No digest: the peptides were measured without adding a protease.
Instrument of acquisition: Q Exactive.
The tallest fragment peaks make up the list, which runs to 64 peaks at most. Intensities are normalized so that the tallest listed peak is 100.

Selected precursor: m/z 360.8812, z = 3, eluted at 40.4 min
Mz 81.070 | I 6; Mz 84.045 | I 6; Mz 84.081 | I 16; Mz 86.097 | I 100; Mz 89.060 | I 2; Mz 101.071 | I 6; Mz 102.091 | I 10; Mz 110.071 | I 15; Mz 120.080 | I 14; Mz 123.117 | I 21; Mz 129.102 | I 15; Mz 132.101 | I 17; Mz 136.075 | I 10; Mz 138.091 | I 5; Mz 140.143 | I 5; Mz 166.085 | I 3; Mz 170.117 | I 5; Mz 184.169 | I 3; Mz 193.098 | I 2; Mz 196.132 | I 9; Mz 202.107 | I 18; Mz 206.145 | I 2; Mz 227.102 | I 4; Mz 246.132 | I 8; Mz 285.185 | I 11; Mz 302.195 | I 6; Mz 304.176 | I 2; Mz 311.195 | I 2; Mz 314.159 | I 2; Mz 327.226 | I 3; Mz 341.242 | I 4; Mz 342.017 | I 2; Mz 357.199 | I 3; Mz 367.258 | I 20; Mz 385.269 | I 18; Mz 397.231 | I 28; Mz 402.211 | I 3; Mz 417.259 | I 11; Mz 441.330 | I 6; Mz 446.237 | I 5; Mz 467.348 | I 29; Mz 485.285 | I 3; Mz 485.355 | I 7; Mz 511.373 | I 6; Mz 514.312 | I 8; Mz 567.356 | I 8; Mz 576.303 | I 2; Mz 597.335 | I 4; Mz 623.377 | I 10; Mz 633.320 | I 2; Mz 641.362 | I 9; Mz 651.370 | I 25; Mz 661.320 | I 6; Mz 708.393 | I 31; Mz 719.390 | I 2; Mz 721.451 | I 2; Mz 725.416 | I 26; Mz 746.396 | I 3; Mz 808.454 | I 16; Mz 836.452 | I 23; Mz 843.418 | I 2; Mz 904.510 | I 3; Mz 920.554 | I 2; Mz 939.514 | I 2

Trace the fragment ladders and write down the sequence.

The precursor ion (m/z 360.8812, charge 3+) has a neutral mass of 1079.622 Da.

b series (read from the N-terminus; start 1.007, a proton):
b2 304.176: +303.169 = a gap that may be F + R (this step gives no order)
b3 417.259: +113.083 = L/I
b4 514.312: +97.053 = P
b5 651.370: +137.058 = H
b6 708.393: +57.023 = G
b7 836.452: +128.059 = Q
Last b ion to whole peptide (MH+, less water): 226.17 = maybe L/I + L/I

These steps get as far as [303.169]LPHGQ[226.17], leaving the gaps open. Any L could be I.

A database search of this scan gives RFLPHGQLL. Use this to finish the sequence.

The gap of 303.169 is RF, calculated 303.170.
The gap of 226.17 is LL, calculated 226.168.
Calculated mass 1079.624 Da; observed 1079.622 Da.

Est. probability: 0.99
Assignments:
* 84.05 = immonium Q-NH3
* 86.10 = immonium L/I
* 101.07 = immonium Q
* 110.07 = immonium H
* 120.08 = immonium F
* 132.10 = y1
* 304.18 = b2
* 417.26 = b3
* 514.31 = b4
* 623.38 = a5
* 651.37 = b5
* 708.39 = b6
* 808.45 = a7
* 836.45 = b7